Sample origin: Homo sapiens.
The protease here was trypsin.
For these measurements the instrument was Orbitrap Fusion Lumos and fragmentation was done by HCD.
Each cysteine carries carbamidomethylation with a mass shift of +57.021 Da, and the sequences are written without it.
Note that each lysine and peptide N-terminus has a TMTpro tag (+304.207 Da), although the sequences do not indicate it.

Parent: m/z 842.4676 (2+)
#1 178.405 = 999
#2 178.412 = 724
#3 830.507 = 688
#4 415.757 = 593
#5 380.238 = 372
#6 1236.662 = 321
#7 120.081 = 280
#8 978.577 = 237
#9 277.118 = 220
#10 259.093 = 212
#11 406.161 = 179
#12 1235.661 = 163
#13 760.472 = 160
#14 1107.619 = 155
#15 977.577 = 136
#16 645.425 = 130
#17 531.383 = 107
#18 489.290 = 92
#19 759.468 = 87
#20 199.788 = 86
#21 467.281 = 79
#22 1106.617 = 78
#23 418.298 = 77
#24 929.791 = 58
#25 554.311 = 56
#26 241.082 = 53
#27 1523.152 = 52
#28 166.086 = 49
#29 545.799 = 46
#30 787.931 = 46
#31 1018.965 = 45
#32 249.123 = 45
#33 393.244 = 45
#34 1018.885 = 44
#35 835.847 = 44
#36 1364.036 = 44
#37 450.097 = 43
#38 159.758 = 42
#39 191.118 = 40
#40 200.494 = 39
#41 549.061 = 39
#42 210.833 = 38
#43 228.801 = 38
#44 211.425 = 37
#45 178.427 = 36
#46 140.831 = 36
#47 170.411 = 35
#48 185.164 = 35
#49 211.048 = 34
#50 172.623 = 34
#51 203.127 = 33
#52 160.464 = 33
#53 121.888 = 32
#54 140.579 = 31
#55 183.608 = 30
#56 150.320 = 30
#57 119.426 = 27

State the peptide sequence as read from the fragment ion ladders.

In neutral form, the 2+ precursor at m/z 842.4676 has a mass of 1682.921 Da.

b ladder, starting at 1.007 for a proton, read from the N-terminus:
b1 418.298: +417.291 = L/I with the terminal +304.21
b2 531.383: +113.085 = L/I
b3 645.425: +114.042 = N
b4 759.468: +114.043 = N
b5 830.507: +71.039 = A
b6 977.577: +147.070 = F
b7 1106.617: +129.040 = E
b8 1235.661: +129.044 = E
From the last b ion to the whole peptide (MH+ - H2O): 430.26 = an unresolved gap

These singly charged ions give only part of the sequence: LLNNAFEE<430.26>. Each L may be isoleucine.

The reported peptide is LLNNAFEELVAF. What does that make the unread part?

430.26 Da is LVAF, whose residues add up to 430.258.
Calculated mass 1682.920 Da; observed 1682.921 Da.

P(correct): 0.99
Peak assignments:
- y1, 166.086
- b1, 418.298
- b2, 531.383
- b3, 645.425
- b4, 759.468
- b5, 830.507
- b6, 977.577
- b7, 1106.617
- b8, 1235.661
- internal-FEE, 406.161
- Imm-F, 120.081